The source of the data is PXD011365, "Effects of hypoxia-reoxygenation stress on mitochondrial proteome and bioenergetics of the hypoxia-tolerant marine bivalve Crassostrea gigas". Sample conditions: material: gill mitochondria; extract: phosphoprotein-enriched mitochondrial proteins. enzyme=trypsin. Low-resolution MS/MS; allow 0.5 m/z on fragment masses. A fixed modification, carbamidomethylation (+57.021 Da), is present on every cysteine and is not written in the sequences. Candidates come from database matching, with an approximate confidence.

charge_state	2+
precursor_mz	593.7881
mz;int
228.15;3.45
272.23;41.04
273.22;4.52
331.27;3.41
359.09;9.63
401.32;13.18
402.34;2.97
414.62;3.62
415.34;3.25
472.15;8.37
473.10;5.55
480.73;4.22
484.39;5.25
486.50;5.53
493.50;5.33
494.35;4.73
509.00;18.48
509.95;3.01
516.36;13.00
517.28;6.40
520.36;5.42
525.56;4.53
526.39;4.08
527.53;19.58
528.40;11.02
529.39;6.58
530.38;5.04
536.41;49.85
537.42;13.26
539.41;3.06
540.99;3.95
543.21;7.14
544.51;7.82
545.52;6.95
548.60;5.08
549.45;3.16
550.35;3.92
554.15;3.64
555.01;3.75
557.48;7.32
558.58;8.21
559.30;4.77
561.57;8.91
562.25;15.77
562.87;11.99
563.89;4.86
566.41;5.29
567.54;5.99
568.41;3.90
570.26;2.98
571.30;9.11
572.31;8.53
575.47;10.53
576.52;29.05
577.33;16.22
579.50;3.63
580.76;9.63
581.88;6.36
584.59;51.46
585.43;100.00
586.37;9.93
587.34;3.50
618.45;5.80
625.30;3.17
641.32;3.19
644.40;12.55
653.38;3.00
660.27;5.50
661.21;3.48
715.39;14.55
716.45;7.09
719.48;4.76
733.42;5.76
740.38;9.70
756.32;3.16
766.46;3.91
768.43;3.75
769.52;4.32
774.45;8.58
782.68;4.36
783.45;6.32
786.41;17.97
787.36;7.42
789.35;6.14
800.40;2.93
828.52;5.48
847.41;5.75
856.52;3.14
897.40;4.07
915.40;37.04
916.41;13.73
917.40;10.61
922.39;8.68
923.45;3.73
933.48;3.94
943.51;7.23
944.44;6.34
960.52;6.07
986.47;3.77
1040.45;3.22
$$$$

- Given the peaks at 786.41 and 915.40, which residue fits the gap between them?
  Observed difference: 128.99. Matching residue: glutamate (E). Residue mass: 129.04.

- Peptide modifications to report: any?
  No modifications to list.

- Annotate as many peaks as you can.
  272.23: y2+; 359.09: b3+; 401.32: y3+; 402.34: y3+ 13C; 472.15: b4+ or y8++; 516.36: y4+; 536.41: y9++; 543.21: b5+; 584.59: prec-H2O++; 644.40: y5+; 653.38: b6-H2O+; 715.39: y6+; 716.45: y6+ 13C; 768.43: b7-H2O+; 786.41: b7+; 787.36: b7+ 13C; 828.52: y7+; 897.40: b8-H2O+; 915.40: b8+; 916.41: b8+ 13C; 943.51: y8+

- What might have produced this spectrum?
  DQDLAKDEPR
Estimated confidence: 99%

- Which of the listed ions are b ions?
  b3, b5, b7 and b8.